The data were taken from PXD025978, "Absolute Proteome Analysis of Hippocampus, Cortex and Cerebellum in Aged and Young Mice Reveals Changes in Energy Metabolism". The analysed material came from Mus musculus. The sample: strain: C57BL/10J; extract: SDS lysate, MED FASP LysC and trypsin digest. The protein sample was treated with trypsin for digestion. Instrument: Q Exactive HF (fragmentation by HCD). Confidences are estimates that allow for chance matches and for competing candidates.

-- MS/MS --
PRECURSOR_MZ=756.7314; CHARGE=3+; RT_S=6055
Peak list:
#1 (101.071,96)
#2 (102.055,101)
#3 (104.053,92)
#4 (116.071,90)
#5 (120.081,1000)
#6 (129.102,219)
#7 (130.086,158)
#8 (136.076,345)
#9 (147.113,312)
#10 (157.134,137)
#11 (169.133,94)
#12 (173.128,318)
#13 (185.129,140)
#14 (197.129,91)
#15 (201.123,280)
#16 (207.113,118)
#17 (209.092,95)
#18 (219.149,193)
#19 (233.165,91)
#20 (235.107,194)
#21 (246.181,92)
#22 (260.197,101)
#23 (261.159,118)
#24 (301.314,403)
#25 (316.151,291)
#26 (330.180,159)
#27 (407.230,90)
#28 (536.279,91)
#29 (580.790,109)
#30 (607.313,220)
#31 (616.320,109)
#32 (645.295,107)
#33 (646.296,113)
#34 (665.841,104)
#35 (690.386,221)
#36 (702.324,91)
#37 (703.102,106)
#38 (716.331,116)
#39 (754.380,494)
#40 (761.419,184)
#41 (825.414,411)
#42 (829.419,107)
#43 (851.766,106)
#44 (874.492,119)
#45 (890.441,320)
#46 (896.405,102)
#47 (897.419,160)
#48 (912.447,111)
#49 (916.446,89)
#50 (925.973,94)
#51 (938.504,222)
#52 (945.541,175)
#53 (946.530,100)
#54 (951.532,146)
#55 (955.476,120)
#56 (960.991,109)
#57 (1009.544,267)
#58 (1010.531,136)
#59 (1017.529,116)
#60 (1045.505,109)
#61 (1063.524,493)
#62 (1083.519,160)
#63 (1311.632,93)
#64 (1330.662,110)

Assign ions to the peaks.
147.11 is y1 +K; 260.20 is y2 +L; 407.23 is y3 +M[Oxidation]; 536.28 is y4 +E; 607.31 is y5 +A; 754.38 is y6 +F; 825.41 is y7 +A; 938.50 is y8 +L; 1009.54 is y9 +A; 960.99 is y18 2+; 1017.53 is y19 2+ +L; 235.11 is b2 +FS; 1063.52 is b10; 580.79 is b11 2+ +P; 1330.66 is b13 +VA; 665.84 is b13 2+; 129.10 is y1-H2O; 130.09 is y1-NH3; 690.39 is y6-CH4SO; 761.42 is y7-CH4SO; 945.54 is y9-CH4SO; 330.18 is b3-H2O; 1045.51 is b10-H2O; 207.11 is a2; 157.13 is int. LA-CO; 169.13 is int. PV-CO; 173.13 is int. SL-CO; 185.13 is int. LA; 197.13 is int. PV; 201.12 is int. SL; 102.06 is imm. E; 104.05 is imm. M; 120.08 is imm. F

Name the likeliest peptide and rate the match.
* FSLAATRSNDPVALAFAEM[Oxidation]LK: 99%

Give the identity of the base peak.
At m/z 120.081: imm. F, corresponding to the immonium ion of phenylalanine.

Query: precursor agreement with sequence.
Referenced to the computed m/z of 756.7279, the error is +4.6 ppm.

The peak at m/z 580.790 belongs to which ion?
The signal at m/z 580.790 is annotated b11 2+: the first 11 residues (FSLAATRSNDP), charge 2+.